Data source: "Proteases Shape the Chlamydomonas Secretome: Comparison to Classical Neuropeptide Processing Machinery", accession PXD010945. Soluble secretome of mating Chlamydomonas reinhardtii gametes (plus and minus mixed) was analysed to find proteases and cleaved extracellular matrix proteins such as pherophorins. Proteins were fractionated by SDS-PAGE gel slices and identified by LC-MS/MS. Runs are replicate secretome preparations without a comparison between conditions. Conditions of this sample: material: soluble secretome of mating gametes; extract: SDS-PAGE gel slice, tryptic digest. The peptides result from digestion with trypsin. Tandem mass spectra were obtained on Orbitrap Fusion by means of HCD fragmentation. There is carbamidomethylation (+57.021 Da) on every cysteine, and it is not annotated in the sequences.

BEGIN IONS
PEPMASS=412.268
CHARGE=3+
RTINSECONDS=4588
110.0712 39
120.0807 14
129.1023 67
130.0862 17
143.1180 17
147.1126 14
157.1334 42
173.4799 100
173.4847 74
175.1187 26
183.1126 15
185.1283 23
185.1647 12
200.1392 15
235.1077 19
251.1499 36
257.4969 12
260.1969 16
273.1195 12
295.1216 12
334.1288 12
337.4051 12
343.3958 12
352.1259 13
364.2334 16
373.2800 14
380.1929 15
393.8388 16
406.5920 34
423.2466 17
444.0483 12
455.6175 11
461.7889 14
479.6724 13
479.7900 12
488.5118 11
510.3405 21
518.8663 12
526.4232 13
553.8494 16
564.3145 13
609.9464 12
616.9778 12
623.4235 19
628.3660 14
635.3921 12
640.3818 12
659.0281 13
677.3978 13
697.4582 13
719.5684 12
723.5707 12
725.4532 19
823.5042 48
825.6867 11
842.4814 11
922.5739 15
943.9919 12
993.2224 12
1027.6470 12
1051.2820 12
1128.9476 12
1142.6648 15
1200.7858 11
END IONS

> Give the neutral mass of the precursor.
1233.782 Da [(m/z − 1.00728) × 3].

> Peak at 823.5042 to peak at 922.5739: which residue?
Taking the difference yields 99.0697, in agreement with valine (V), residue mass 99.0684.

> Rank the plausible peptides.
KALVAELHLLK, probability 99%

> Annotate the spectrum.
y1 (147.1126); y2 (260.1969); y3 (373.2800); y4 (510.3405); y5 (623.4235); y7 (823.5042); y8 (922.5739); y8++ (461.7889); y10++ (553.8494); b2 (200.1392); b7 (725.4532); y1-H2O (129.1023); y1-NH3 (130.0862); b2-NH3 (183.1126); b8-NH3++ (423.2466); b9-NH3++ (479.7900); a7 (697.4582); prec-NH3+++ (406.5920); internal LHL (364.2334); internal ELH (380.1929); Imm-H (110.0712)

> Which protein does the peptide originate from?
Uncharacterized protein (CHLRE_03g206550v5, A8IX81), residues 118 to 128.

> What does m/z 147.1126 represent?
m/z 147.1126: y1, the last residue (K), charge 1+.

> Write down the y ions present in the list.
y1, y2, y3, y4, y5, y7, y8 and y10.